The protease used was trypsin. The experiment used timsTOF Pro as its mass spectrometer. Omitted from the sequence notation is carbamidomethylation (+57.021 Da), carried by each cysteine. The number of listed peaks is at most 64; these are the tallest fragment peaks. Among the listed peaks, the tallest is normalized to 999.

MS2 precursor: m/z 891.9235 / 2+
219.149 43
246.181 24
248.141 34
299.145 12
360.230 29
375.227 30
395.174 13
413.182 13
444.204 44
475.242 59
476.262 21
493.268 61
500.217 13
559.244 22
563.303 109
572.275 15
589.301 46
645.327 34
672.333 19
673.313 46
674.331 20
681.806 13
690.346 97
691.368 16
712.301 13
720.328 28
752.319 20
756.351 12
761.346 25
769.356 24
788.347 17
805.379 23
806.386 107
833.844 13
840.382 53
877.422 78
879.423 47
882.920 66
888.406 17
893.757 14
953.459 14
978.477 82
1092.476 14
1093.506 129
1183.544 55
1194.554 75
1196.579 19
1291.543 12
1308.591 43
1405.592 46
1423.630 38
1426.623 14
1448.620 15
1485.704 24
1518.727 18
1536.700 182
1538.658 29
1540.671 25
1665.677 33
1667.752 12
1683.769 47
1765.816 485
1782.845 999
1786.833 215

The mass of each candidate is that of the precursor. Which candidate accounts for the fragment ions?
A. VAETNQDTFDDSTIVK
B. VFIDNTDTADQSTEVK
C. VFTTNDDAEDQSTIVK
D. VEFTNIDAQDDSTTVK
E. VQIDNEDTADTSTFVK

B - VFIDNTDTADQSTEVK.

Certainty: very strong, 99%
Assigned peaks:
  1782.845 p
  1536.700 y14
  1093.506 y10
  563.303 y5
  806.386 y7
  690.346 b6
  978.477 y9
  877.422 y8
  1194.554 y11
  882.920 p-H2O++
  1683.769 y15
  589.301 b5
  673.313 b6-NH3
  1405.592 y13-H2O
  1308.591 y12
  219.149 a2
  1423.630 y13
  375.227 y3
  360.230 b3
  246.181 y2
  805.379 b7
  476.262 y4
  674.331 y6-NH3
  672.333 b6-H2O
  788.347 b7-NH3
  888.406 b8-H2O
  691.368 y6
  572.275 b5-NH3
  1092.476 b10
  712.301 y13++
  1291.543 y12-NH3